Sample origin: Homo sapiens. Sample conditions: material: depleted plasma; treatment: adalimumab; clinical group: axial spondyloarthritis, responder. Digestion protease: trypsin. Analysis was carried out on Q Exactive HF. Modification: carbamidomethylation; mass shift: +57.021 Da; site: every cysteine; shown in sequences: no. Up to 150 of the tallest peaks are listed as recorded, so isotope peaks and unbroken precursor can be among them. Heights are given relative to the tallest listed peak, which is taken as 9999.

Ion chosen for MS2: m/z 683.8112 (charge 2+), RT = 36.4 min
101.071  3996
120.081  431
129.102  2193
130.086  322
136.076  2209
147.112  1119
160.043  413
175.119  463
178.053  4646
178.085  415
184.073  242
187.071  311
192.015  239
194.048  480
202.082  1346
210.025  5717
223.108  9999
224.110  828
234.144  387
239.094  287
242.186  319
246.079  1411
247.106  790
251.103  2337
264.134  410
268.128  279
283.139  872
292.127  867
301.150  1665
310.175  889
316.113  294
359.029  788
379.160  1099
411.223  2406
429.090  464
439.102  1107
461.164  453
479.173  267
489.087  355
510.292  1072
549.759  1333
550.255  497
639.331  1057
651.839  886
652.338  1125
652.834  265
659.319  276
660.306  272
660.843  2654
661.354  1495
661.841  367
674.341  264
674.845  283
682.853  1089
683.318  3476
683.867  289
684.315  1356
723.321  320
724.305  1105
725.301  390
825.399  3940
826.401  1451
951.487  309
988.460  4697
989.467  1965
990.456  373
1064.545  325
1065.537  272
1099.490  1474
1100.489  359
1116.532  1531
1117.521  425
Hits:
1) SYQYGEEVTYK: firm, 99%
Calculated monoisotopic mass: 1365.6089 Da
Precursor error: -0.7 ppm
Share of listed intensity explained: 53%
Bond coverage: 8 of 10
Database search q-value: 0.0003
Source protein: Complement factor H (CFH, P08603)
Organism: Homo sapiens
Residues whose order the peaks leave open: S1-Y2, G5-E6
Explained peaks:
147.112	y_1
310.175	y_2
411.223	y_3
510.292	y_4
639.331	y_5
825.399	y_7
988.460	y_8
251.103	b_2
379.160	b_3
129.102	y_1-H2O
130.086	y_1-NH3
1099.490	y_9-NH3
549.759	y_9-H2O^2+
223.108	a_2
187.071	GE internal
264.134	YQ-CO internal
292.127	YQ internal
316.113	GEE internal
479.173	YGEE internal
101.071	imm(Q)
136.076	imm(Y)
224.110	a_2 isotope
550.255	y_9-H2O^2+ isotope
826.401	y_7 isotope
989.467	y_8 isotope
1100.489	y_9-NH3 isotope